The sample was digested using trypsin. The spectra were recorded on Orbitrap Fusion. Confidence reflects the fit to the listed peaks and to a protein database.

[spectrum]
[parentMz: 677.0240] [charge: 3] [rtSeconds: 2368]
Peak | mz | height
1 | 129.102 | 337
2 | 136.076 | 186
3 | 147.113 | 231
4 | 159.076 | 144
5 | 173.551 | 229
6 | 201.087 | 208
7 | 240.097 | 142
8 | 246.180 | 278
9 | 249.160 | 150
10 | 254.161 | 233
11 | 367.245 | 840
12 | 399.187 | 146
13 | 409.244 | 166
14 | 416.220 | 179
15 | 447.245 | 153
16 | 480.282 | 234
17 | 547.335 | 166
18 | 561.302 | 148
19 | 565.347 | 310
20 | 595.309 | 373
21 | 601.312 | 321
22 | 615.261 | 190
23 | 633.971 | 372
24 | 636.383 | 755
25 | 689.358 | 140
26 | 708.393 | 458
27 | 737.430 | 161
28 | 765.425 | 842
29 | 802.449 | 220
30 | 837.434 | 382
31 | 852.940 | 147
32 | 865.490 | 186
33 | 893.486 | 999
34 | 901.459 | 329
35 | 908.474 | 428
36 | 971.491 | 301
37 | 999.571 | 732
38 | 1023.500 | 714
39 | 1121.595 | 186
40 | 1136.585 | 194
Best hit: R[Methyl]PVPTAEQLDAELDAYVK, probability 85%; else something else, probability 15%
Modified residues: methylation on R1 | Molecular formula: C90H145N23O30 | Intensity explained: 70% | Bonds covered: 14 of 17
Explained peaks:
129.102  y1-H2O
136.076  imm. Y
147.113  y1
201.087  internal AE
246.180  y2
367.245  b3
399.187  internal PTAE
409.244  y3
447.245  b8²⁺
480.282  y4
547.335  b5-H2O
561.302  b10²⁺
565.347  b5
595.309  y5
636.383  b6
708.393  y6
737.430  a7
765.425  b7
837.434  y7
865.490  a8
893.486  b8
908.474  y8
1023.500  y9
1121.595  b10
1136.585  y10